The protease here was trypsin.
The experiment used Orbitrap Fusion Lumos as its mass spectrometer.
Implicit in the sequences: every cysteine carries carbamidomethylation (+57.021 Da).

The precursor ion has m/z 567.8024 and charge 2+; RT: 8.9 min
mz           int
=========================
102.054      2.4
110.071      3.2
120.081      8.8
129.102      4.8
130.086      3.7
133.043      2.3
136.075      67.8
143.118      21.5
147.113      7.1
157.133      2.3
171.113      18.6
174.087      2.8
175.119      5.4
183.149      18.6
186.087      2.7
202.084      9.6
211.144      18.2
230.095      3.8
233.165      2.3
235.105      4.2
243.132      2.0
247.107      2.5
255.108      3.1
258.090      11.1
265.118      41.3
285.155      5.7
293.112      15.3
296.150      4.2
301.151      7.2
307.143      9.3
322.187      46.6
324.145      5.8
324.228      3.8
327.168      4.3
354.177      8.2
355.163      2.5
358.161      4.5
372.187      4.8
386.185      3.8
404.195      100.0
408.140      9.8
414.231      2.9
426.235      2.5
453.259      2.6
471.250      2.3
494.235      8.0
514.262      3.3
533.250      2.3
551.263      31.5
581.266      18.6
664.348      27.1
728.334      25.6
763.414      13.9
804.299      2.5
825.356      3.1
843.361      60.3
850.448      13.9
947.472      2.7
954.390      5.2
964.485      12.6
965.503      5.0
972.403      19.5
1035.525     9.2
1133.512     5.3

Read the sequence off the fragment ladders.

The precursor m/z of 567.8024 at charge 2+ translates to a neutral mass of 1133.590 Da.

For the y series, read from the C-terminus and start from water plus a proton (19.018):
y1 147.113: +128.095 = K
y2 307.143: +160.030 = C(+57.02)
y3 404.195: +97.052 = P
y4 551.263: +147.068 = F
y5 664.348: +113.085 = L/I
y6 763.414: +99.066 = V
y7 850.448: +87.034 = S
y8 964.485: +114.037 = N
y9 1035.525: +71.040 = A
The last y ion falls 99.07 short of MH+, which corresponds to V

b series | from N-terminus | start H+ (1.007):
b2 171.113: +170.106 = a gap, perhaps A + V, or G + L/I
b3 285.155: +114.042 = N
b4 372.187: +87.032 = S
b5 471.250: +99.063 = V

Answer: the peptide is VANSVLFPCK, with calculated mass 1133.590 Da. These steps cannot tell L from I.

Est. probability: 0.99
Peak annotations: immonium F = 120.081 | y1-H2O = 129.102 | y1-NH3 = 130.086 | immonium C(cam) = 133.043 | a2 = 143.118 | y1 = 147.113 | b2 = 171.113 | b3 = 285.155 | internal NSV = 301.151 | y2 = 307.143 | b4-H2O = 354.177 | b4-NH3 = 355.163 | b4 = 372.187 | y3-H2O = 386.185 | y3 = 404.195 | internal NSVL = 414.231 | b5 = 471.250 | y4-H2O = 533.250 | y4 = 551.263 | y5 = 664.348 | y6 = 763.414 | y7 = 850.448 | y8-NH3 = 947.472 | y8 = 964.485 | y9 = 1035.525
Apparently also in the isolation window: YEDFSGDFR [z=2] - y1 = 175.119 | b2 = 293.112 | y2 = 322.187 | b3 = 408.140 | y4 = 494.235 | y5 = 581.266 | y6 = 728.334 | y7 = 843.361 | y8 = 972.403